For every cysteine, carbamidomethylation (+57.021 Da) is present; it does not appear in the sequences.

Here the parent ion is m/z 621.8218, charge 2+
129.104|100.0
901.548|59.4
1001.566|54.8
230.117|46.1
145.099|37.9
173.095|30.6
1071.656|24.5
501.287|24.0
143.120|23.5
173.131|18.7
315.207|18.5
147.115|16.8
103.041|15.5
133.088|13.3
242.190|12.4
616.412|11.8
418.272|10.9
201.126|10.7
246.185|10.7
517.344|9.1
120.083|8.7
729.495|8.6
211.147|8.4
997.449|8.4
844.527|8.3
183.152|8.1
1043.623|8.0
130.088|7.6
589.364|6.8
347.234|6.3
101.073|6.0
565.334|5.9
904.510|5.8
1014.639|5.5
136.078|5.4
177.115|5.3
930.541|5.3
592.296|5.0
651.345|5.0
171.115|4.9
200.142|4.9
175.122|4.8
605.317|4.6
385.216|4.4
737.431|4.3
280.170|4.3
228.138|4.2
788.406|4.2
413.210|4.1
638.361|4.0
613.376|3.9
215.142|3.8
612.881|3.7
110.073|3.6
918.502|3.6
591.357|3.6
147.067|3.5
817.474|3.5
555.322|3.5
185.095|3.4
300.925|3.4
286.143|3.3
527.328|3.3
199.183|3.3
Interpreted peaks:
- immonium Q, 101.073
- immonium H, 110.073
- immonium F, 120.083
- y1-H2O, 129.104
- y1-NH3, 130.088
- y1, 147.115
- y2, 246.185
- a3, 280.170
- b5, 592.296
- y5, 651.345
- y6, 788.406
- b8, 997.449
Ranked matches:
#1 (-17.03)-QPVFHFEEVK 90%
Elemental formula: C60H83N13O16 | Calculated mass: 1241.6081 Da | Bond coverage: 4 of 9 | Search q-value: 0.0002 | Protein match: Alpha-acetolactate decarboxylase (budA, A0A1D2KW41) | Residues: 149-158 | Order not fixed by the main ion series: Q1-F4, F6-E8
Looks chimeric with: TAGIGDIVVATVK [z=2] - b2 173.095, b3 230.117, y3 347.234, y4 418.272, y5 517.344, y6 616.412, y7 729.495, y8 844.527, y9 901.548, y10 1014.639, y11 1071.656

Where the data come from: Conditions of this sample: material: bacterial cells; medium: meat simulation medium; time: exponential growth phase. The protein sample was treated with trypsin for digestion. Mass spectrometer Q Exactive HF-X, fragmentation HCD.